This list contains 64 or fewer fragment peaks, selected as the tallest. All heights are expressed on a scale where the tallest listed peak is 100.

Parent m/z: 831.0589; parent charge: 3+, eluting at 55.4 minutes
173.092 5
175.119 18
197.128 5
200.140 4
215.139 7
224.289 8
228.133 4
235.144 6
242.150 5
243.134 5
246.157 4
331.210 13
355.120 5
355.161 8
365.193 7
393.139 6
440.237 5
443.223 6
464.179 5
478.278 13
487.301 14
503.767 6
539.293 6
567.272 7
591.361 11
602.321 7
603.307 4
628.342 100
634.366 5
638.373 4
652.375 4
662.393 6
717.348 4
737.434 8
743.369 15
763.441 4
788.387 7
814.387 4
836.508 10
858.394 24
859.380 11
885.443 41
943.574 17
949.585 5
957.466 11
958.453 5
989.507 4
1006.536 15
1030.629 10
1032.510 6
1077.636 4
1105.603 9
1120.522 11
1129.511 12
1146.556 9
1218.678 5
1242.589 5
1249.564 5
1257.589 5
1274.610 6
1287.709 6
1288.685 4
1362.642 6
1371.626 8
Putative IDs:
- GGYDAVLC[+57.0215]HGVLEYVDDPAEGVR (0.99)
Mods: carbamidomethylation on C8; Calculated mass: 2490.1485 Da; Explained intensity: 42%
Fragment matches: 175.119 (y1); 331.210 (y3); 628.342 (y6); 743.369 (y7); 858.394 (y8); 957.466 (y9); 1120.522 (y10); 1249.564 (y11); 1362.642 (y12); 393.139 (b4); 464.179 (b5); 1129.511 (b11); 1242.589 (b12); 1371.626 (b13); 443.223 (y4-17); 355.120 (internal C[+57.0215]HG); 355.161 (internal PAEG)

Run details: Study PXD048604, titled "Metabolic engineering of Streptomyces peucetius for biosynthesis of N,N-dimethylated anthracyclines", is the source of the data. The sample originates from Streptomyces peucetius subsp. caesius. enzyme=trypsin. The instrument was Q Exactive HF, and the fragmentation method was HCD.